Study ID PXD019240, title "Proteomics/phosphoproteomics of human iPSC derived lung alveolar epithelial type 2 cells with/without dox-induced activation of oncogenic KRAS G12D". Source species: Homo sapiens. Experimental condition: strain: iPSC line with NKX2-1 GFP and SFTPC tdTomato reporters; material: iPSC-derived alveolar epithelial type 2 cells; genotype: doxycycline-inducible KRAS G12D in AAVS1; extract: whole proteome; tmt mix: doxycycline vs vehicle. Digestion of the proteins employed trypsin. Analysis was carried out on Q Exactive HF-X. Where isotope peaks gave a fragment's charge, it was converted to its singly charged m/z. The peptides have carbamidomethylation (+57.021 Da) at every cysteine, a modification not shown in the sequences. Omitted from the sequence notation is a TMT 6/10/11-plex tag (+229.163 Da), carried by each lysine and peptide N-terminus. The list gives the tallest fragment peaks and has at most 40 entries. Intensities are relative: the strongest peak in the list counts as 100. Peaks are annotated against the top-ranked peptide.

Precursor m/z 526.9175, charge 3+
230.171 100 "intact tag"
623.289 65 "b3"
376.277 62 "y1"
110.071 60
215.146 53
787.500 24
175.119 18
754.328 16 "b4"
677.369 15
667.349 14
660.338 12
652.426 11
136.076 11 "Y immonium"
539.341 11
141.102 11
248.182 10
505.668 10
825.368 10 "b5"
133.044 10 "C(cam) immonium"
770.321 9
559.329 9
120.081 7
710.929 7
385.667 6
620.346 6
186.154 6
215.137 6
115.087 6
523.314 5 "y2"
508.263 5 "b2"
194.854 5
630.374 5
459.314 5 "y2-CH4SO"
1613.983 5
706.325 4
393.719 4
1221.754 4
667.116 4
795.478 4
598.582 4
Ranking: {"YDDMAACM[+15.9949]K": 0.75, "YDDM[+15.9949]AACMK": 0.20}
From protein: 14-3-3 protein zeta/delta (YWHAZ, P63104)
Location: 19-27
Measured neutral mass: 1577.731 Da